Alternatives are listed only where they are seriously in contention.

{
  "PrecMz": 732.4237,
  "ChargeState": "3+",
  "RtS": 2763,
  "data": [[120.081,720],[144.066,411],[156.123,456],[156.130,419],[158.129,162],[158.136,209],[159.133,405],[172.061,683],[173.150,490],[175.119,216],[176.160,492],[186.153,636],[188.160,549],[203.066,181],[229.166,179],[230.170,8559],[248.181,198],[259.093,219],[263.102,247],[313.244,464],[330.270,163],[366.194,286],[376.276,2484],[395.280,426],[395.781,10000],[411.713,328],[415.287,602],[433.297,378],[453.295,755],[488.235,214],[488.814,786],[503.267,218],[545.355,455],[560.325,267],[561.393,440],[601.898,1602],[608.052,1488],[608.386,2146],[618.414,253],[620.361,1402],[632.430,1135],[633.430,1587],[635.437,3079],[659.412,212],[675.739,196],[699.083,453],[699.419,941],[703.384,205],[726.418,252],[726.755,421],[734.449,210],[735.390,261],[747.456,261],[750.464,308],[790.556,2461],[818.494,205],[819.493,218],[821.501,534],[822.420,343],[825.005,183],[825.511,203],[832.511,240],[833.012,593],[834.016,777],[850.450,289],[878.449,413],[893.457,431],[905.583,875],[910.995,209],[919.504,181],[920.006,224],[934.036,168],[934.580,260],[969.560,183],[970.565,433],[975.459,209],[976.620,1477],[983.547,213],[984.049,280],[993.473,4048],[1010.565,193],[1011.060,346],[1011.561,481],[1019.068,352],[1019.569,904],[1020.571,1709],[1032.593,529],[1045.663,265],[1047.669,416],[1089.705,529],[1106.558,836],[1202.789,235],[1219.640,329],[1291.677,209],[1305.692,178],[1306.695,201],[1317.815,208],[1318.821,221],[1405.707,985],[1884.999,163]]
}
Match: (+229.16)-ASDK(+100.02)FDIIADGK(+229.16)K(+229.16)
Chance of being right: 90%
Elemental formula: C90[13C]12H166N19[15N]3O30
Calculated monoisotopic mass: 2194.2454 Da
Cleavages seen: 9 of 12
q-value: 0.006
Source protein: Titin (Ttn, A2ASS6)
Species: Mus musculus
Stretches of unproven order: A1-D3, G11-K12
Interpreted peaks:
- 395.78: y3²⁺
- 230.17: intact tag
- 993.47: b6
- 376.28: y1
- 790.56: y3
- 601.90: y7²⁺
- 976.62: y5
- 1405.71: b10
- 905.58: y4
- 1106.56: b7
- 488.81: y5²⁺
- 453.30: y4²⁺
- 120.08: imm(F)
- 415.29: int(GK(+229.16))
- 1089.71: y6
- 545.36: y6²⁺
- 726.76: precursor-H2O³⁺ isotope
- 878.45: b5
- 1219.64: b8
- 850.45: a5
- 366.19: b4²⁺
- 726.42: precursor-H2O³⁺
- 263.10: int(FD)
- 1202.79: y7
- 1318.82: y8 isotope
- 503.27: b3
- 488.24: b6-H2O²⁺
- 659.41: y8²⁺
- 975.46: b6-H2O
- 1317.82: y8
- 203.07: int(SD)

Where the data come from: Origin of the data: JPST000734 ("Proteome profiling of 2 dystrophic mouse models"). Sample from Mus musculus. Conditions of this sample: strain: C57BL/6 background; material: tibialis anterior muscle; health: mixed: healthy and Duchenne muscular dystrophy models; time: 80 weeks of age; multiplexed genotypes: wild type, mdx, mdx52 (3 mice each); fraction: IEF fraction 32. Cleaved with trypsin. Run on Q Exactive, fragmented with HCD.